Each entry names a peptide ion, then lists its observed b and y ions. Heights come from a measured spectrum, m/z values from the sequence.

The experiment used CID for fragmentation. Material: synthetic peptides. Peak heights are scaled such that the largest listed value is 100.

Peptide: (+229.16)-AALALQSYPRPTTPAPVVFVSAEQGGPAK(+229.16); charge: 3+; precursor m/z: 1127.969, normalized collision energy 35
372.244 6 = b2
376.276 19 = y1
393.737 2 = y6^2+
447.313 2 = y2
458.258 6 = y7^2+
485.328 26 = b3
493.777 5 = y8^2+
544.366 27 = y3
556.366 34 = b4
586.827 6 = y10^2+
601.387 15 = y4
650.882 6 = b10^2+
658.409 53 = y5
660.361 5 = y11^2+
669.450 15 = b5
699.409 3 = b11^2+
749.933 3 = b12^2+
759.430 5 = y13^2+
786.467 34 = y6
797.508 31 = b6
800.456 18 = b13^2+
807.956 5 = y14^2+
843.475 6 = y15^2+
848.983 3 = b14^2+
884.540 42 = b7
892.001 3 = y16^2+
915.510 40 = y7
933.028 2 = b16^2+
942.525 8 = y17^2+
982.562 47 = b17^2+
986.547 26 = y8
993.049 6 = y18^2+
1032.096 58 = b18^2+
1041.575 11 = y19^2+
1047.604 27 = b8
1073.579 82 = y9
1105.630 100 = b19^2+
1144.656 5 = b9
1155.165 61 = b20^2+
1168.152 60 = y21^2+
1172.647 23 = y10
1198.681 39 = b21^2+
1234.199 24 = b22^2+
1249.684 29 = y22^2+
1293.200 23 = y23^2+
1298.720 68 = b23^2+
1300.757 5 = b10
1319.716 31 = y11
1357.229 29 = y24^2+
1362.750 77 = b24^2+
1391.260 47 = b25^2+
1397.810 6 = b11
1413.771 24 = y25^2+
1418.784 15 = y12
1419.771 42 = b26^2+
1449.290 34 = y26^2+
1468.298 5 = b27^2+
1498.858 5 = b12
1503.816 37 = b28^2+
1505.832 18 = y27^2+
1541.350 26 = y28^2+
1599.906 8 = b13
1614.905 21 = y14
1685.942 3 = y15
1767.995 8 = b15
1782.995 13 = y16
1964.117 5 = b17